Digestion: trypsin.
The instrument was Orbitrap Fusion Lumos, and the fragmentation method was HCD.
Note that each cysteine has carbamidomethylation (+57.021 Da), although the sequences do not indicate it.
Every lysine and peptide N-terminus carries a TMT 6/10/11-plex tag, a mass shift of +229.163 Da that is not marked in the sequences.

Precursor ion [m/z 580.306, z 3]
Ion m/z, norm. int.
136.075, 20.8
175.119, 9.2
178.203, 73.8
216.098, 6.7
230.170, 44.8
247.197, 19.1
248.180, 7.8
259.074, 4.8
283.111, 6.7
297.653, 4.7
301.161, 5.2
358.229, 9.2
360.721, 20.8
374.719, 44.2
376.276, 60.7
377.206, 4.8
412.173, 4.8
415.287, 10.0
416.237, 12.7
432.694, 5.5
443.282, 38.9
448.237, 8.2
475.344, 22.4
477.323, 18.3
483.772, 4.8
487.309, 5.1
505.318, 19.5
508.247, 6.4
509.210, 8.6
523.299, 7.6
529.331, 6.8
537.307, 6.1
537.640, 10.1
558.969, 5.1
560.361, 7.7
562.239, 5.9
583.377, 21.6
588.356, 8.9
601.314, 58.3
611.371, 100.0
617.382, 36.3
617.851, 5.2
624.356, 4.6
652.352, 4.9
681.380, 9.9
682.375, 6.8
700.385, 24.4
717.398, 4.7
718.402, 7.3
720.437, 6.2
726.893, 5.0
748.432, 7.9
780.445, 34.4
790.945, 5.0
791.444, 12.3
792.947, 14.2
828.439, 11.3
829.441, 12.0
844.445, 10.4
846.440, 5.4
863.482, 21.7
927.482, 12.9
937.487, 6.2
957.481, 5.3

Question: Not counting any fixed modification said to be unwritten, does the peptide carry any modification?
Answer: Yes. To report: oxidation on M7 and oxidation on M10.

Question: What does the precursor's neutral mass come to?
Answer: 1737.896 Da, from (m/z − 1.00728) × 3.

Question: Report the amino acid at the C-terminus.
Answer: Residue: lysine (K).

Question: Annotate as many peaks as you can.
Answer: y1 376.276, y2 477.323, y3 624.356, y4 681.380, y5 844.445, b3 443.282, b5 611.371, b6 748.432, b6++ 374.719, b7++ 448.237, y3-CH4SO 560.361, y4-CH4SO 617.382, y5-CH4SO 780.445, y6-CH4SO 927.482, a3 415.287, a5 583.377, a6 720.437, precursor-CH4SO+++ 558.969, Y immonium 136.075, cleaved tag 230.170

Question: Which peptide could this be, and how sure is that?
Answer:
* GGVPAHM[+15.9949]YGM[+15.9949]TK [0.99]